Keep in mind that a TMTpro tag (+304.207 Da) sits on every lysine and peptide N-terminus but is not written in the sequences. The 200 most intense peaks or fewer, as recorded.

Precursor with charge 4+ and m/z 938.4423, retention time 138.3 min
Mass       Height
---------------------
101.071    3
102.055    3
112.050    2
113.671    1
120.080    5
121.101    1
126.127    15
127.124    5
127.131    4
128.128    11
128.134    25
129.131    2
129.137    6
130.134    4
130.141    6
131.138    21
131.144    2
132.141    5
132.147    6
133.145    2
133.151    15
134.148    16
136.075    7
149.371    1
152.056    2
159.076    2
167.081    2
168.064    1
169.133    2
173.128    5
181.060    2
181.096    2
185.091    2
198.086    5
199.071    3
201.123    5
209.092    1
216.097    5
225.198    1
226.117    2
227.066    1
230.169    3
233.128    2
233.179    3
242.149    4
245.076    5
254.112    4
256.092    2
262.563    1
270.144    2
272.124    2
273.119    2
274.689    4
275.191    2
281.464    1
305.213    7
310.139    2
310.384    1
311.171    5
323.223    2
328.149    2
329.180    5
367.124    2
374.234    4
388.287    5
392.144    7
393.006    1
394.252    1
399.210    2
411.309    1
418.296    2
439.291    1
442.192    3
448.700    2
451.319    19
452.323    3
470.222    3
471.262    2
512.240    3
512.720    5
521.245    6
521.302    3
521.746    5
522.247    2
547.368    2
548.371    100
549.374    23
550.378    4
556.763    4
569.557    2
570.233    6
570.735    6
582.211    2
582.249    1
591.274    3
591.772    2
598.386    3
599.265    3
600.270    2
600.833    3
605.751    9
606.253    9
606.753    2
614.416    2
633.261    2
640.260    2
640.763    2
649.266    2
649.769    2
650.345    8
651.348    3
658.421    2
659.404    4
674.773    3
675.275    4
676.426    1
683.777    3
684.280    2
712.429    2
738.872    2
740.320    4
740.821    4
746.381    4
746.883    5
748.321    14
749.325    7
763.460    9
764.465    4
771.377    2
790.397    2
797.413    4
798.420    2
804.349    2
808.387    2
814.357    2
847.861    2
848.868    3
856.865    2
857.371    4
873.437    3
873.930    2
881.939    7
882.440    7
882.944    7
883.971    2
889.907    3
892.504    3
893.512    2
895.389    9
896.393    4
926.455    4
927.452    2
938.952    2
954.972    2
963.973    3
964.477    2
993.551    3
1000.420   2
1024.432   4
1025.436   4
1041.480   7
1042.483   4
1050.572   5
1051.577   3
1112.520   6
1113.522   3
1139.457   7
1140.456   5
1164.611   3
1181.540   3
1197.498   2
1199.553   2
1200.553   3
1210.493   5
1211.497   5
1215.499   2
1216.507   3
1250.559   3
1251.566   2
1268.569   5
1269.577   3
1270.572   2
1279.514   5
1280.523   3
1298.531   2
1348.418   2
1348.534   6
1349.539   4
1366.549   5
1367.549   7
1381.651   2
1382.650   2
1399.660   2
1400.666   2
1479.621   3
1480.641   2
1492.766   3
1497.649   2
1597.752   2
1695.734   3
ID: S(+79.97)FEFEDASSLQSLYPSSPTENGTESQPK
Match confidence: very likely
Elemental formula: C148[13C]14H247N34[15N]4O61P
Matched intensity: 69%
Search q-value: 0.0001
Measured neutral mass: 3749.740 Da
Order not shown by the fragments: S1-E3, S8-L10, Q11-Y14, P15-S17, P18-E20
Ions assigned:
* 548.37 = y2
* 128.13 = tag reporter
* 549.37 = y2 13C
* 131.14 = tag reporter
* 451.32 = y1
* 134.15 = tag reporter
* 126.13 = tag reporter
* 133.15 = tag reporter
* 748.32 = b3
* 128.13 = tag reporter
* 895.39 = b4
* 763.46 = y4
* 650.35 = b3-H3PO4
* 1139.46 = b6
* 882.44 = y14++ 13C
* 882.94 = y14++ 13C2
* 136.08 = imm. Y
* 1041.48 = b6-H3PO4
* 305.21 = whole tag
* 392.14 = internal FED
* 749.33 = b3 13C
* 881.94 = y14++
* 1367.55 = b9-H2O 13C
* 129.14 = tag reporter
* 130.14 = tag reporter
* 132.15 = tag reporter
* 1112.52 = b7-H3PO4
* 198.09 = internal QS-H2O
* 245.08 = internal ED
* 120.08 = imm. F
* 1210.49 = b7
* 311.17 = internal SLQ-H2O
* 216.10 = internal QS
* 1140.46 = b6 13C
* 1279.51 = b8-H2O
* 173.13 = internal SL-CO
* 746.88 = y11++ 13C
* 132.14 = tag reporter
* 1211.50 = b7 13C
* 1366.55 = b9-H2O
* 127.12 = tag reporter
* 329.18 = internal SLQ
* 201.12 = internal SL
* 1050.57 = y7
* 797.41 = b4-H3PO4
* 1042.48 = b6-H3PO4 13C
* 274.69 = y2++
* 1024.43 = b5
* 127.13 = tag reporter
* 896.39 = b4 13C
* 550.38 = y2 13C2
* 659.40 = y3-NH3
* 130.13 = tag reporter
* 1025.44 = b5 13C
* 254.11 = internal PSS-H2O
* 926.46 = b5-H3PO4
* 764.47 = y4 13C
* 242.15 = internal LQ
* 746.38 = y11++
* 1113.52 = b7-H3PO4 13C
* 1164.61 = y8
* 1479.62 = b10-H2O
* 452.32 = y1 13C
* 1200.55 = b8-H3PO4 13C
* 892.50 = y5
* 1051.58 = y7 13C
* 101.07 = imm. Q
* 599.27 = internal PSSPTE
* 651.35 = b3-H3PO4 13C
* 521.30 = b2-H3PO4
* 993.55 = y6
* 102.06 = imm. E
* 1280.52 = b8-H2O 13C
* 442.19 = internal PTEN
* 470.22 = internal PSSPT
* 1199.55 = b8-H3PO4
* 1400.67 = b10-H3PO4 13C
* 131.14 = tag reporter
* 133.15 = tag reporter
* 185.09 = internal PS
* 275.19 = y2++ 13C
* 658.42 = y3-H2O
* 798.42 = b4-H3PO4 13C
* 927.45 = b5-H3PO4 13C
* 159.08 = internal AS
* 893.51 = y5 13C
* 1399.66 = b10-H3PO4
* 310.14 = internal PTE-H2O
* 167.08 = internal PS-H2O
* 272.12 = internal PSS
* 328.15 = internal PTE
* 129.13 = tag reporter
* 1497.65 = b10
* 226.12 = internal QP
* 273.12 = internal NGT
* 676.43 = y3
* 227.07 = internal ED-H2O

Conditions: The sample: fraction: 1. The protease here was trypsin. These are HCD spectra.